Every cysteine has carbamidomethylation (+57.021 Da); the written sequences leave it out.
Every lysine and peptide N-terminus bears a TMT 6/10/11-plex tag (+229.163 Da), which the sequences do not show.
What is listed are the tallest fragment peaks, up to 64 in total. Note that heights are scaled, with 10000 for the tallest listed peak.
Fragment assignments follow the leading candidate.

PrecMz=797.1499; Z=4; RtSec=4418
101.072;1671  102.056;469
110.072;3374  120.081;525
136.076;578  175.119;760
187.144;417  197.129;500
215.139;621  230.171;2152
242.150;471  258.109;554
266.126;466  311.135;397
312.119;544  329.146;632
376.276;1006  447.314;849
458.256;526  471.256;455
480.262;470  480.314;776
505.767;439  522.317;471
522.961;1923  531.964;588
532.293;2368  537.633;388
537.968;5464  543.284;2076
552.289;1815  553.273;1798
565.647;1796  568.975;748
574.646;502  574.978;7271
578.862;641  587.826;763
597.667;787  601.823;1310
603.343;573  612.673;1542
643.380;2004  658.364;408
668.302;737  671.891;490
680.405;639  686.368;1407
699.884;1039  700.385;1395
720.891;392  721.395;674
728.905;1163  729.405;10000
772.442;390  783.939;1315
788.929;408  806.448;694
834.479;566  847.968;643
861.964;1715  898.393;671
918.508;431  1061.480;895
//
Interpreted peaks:
ion	m/z
y1 +R	175.119
y5	553.273
y6 +D	668.302
y8 +TE	898.393
b2 +IH	480.314
b3 +Y	643.380
b6^2 +TNT	480.262
b8^2 +SG	552.289
b9^2 +V	601.823
b10^2 +L	658.364
b6-H2O^2	471.256
b8-H2O^2	543.284
b11-H2O^2	699.884
imm. Q	101.072
imm. E	102.056
imm. H	110.072
imm. Y	136.076
tag ion	230.171
b11-H2O^2 iso1	700.385
Proposed peptides:
1) IHYTNTSGVLTLEILDCQTEDGGTYR | probable, 90%
Mods: only the fixed ones | Theoretical neutral mass: 3184.5549 Da | Precursor error: +4.9 ppm | Bond coverage: 10 of 25 | Protein's organism: Mus musculus | Observed mass: 3184.570 Da

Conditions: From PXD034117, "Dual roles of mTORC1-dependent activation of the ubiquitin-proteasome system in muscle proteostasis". Taxonomy: Mus musculus. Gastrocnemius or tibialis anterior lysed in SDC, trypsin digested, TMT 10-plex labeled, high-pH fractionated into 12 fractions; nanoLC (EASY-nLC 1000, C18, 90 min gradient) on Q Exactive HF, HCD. Protein cleavage by trypsin. The experiment used Q Exactive HF as its mass spectrometer.